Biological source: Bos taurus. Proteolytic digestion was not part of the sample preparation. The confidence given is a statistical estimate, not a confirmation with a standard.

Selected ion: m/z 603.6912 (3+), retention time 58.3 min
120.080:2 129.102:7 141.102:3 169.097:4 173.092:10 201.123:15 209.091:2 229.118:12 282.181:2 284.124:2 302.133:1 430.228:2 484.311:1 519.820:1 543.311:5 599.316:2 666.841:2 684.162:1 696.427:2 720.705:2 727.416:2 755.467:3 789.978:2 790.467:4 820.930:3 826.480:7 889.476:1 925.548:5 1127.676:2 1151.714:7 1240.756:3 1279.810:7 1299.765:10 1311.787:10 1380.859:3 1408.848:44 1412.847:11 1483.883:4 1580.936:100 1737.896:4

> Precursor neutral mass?
It comes to 1808.052 Da, via (m/z − 1.00728) × 3.

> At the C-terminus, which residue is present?
Glycine (G).

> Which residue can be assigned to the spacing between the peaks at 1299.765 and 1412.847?
The gap is 113.082, which matches leucine or isoleucine (L/I), residue mass 113.084.

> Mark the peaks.
int. PA-CO (141.102); int. PA (169.097); y2 (173.092); a2 (201.123); b2 (229.118); int. PAL (282.181); y3-H2O (284.124); y3 (302.133); y4 (430.228); int. LLKE (484.311); y5 (543.311); int. PALGPY (599.316); y7 (755.467); y10-H2O (1127.676); y12 (1299.765); y13 (1412.847); y14 (1483.883); y15 (1580.936)

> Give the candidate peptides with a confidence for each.
VEPALGPYKVVLLKEPG (firm, 99%)

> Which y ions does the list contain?
y2, y3, y4, y5, y7, y12, y13, y14 and y15.

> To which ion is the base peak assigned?
The signal at m/z 1580.936 corresponds to y15, namely the last 15 residues (PALGPYKVVLLKEPG), charge 1+.